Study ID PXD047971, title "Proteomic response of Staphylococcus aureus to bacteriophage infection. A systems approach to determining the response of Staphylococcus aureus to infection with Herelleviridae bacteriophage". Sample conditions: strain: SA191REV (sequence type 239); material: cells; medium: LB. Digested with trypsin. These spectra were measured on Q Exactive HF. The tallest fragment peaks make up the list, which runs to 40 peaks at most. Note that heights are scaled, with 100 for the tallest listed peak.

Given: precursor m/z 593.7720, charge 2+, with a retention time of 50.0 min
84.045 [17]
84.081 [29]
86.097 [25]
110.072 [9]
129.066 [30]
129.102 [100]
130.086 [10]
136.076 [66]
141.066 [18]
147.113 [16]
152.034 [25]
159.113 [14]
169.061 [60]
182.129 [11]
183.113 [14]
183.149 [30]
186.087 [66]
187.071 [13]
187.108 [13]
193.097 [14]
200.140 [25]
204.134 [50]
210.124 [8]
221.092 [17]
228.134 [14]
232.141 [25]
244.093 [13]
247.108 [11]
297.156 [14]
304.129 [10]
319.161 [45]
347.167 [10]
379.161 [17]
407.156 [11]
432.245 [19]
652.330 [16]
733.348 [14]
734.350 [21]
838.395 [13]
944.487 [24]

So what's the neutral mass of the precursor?
The neutral mass is 1185.529 Da, from (m/z − 1.00728) × 2.

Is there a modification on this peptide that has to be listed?
No modifications to list.

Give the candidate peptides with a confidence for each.
GQYGEGYIDGK (0.99)

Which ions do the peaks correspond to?
147.113	y(1)
204.134	y(2)
319.161	y(3)
432.245	y(4)
652.330	y(6)
838.395	y(8)
186.087	b(2)
129.102	y(1)-H2O
130.086	y(1)-NH3
187.108	y(2)-NH3
169.061	b(2)-NH3
187.071	GE internal
193.097	YG-CO internal
221.092	YG internal
244.093	GEG internal
407.156	YGEG internal
84.045	imm. E-H2O
84.081	imm. K-NH3
86.097	imm. L/I
136.076	imm. Y

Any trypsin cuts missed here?
No missed cleavages.